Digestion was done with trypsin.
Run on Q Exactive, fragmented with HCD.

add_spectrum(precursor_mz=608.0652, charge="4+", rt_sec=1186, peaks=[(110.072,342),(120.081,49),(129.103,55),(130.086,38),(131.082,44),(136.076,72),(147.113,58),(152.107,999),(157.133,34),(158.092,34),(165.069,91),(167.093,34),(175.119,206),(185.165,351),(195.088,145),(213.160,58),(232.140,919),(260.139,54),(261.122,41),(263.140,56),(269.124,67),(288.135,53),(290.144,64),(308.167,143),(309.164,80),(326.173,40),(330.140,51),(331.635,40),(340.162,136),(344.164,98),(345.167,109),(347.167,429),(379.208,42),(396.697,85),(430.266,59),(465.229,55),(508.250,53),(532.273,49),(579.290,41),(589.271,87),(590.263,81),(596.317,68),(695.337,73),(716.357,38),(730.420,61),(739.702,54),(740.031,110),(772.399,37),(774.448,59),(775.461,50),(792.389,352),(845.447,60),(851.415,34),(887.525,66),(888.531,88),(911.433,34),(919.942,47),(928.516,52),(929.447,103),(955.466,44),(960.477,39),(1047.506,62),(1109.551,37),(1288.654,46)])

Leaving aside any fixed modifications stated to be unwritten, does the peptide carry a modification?
Yes. Modification(s): crotonylation on K13.

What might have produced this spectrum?
- VIGHLAHGNLEYK[Crotonyl]HPYLEDR 0.99

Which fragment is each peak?
792.39: y6; 185.17: a2; 110.07: immonium H; 175.12: y1; 740.03: y18+++ 13C; 929.45: y7; 396.70: y6++; 695.34: y5; 136.08: immonium Y; 290.14: y2; 213.16: b2; 465.23: y7++; 739.70: y18+++; 532.27: y4; 919.94: y14++; 955.47: y15++; 379.21: internal GHLA; 911.43: y7-H2O; 158.09: y1-NH3; 851.42: y13++

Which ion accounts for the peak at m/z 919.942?
m/z 919.942 is identified as y14++, representing the last 14 residues (HGNLEYKHPYLEDR), charge 2+.

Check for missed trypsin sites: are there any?
There are none.

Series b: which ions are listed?
b2.

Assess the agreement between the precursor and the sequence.
Calculation gives m/z 608.0645, hence an error of +1.2 ppm.